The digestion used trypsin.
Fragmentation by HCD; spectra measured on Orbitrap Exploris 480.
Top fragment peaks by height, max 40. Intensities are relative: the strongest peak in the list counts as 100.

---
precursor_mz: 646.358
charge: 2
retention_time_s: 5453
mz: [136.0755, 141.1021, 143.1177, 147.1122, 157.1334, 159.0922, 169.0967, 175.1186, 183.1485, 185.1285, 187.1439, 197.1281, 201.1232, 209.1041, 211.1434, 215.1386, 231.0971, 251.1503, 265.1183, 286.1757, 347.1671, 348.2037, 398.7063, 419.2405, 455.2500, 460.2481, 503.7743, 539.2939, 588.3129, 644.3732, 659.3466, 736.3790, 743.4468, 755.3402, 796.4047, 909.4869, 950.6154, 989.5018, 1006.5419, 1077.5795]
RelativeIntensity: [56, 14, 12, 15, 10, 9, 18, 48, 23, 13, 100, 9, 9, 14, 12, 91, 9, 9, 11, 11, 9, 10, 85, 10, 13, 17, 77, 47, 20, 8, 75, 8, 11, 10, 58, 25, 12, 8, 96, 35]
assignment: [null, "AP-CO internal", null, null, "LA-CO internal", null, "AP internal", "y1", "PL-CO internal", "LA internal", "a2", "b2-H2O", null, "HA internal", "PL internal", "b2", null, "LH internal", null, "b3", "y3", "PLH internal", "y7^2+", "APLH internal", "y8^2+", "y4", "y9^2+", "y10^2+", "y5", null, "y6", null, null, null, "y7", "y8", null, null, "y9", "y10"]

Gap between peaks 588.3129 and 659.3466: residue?
The two peaks differ by 71.0337; this matches alanine (A), residue mass 71.0371.

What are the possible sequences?
#1 TLAPLHAQLGDR (99%)

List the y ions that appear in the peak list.
y1, y3, y4, y5, y6, y7, y8, y9 and y10.

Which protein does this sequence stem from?
5-methyltetrahydropteroyltriglutamate--homocysteine methyltransferase (metE, Q1LEK0), residues 309 to 320.

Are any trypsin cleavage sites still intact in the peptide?
No.

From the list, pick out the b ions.
b2 and b3.